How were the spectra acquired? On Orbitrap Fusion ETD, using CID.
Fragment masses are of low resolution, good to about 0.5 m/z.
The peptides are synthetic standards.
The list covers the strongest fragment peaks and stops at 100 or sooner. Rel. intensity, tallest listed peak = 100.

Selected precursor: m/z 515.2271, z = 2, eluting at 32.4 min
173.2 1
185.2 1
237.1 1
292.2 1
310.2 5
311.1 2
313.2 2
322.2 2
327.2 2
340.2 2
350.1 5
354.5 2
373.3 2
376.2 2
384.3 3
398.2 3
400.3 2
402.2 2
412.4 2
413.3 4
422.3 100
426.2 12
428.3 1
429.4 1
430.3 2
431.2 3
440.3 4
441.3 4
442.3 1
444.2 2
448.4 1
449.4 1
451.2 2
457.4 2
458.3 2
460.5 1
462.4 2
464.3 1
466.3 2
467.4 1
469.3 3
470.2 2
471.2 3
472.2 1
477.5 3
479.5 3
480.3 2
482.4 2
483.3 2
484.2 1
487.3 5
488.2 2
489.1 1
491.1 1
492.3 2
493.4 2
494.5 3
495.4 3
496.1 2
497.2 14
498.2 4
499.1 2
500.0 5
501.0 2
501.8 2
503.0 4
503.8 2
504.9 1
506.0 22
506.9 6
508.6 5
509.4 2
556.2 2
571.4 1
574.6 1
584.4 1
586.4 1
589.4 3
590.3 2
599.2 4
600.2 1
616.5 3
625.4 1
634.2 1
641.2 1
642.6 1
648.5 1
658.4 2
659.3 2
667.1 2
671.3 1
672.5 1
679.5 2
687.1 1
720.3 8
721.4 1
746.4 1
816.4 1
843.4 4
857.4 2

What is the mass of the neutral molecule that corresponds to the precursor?
A neutral mass of 1028.440 Da follows from (m/z − 1.00728) × 2.

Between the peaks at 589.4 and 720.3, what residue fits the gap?
The match is methionine (M): gap 130.9, residue mass 131.0.

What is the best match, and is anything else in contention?
ADPFSAMHPG
Match confidence: near certain, 99%

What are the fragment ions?
- 310.2: y3
- 422.3: y8(2+)
- 431.2: b4
- 441.3: y4
- 442.3: y4 iso1
- 506.0: prec-18(2+)
- 589.4: b6
- 720.3: b7
- 721.4: b7 iso1
- 843.4: y8
- 857.4: b8

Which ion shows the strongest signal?
At m/z 422.3 the ion is y8(2+), which denotes the last 8 residues (PFSAMHPG), charge 2+.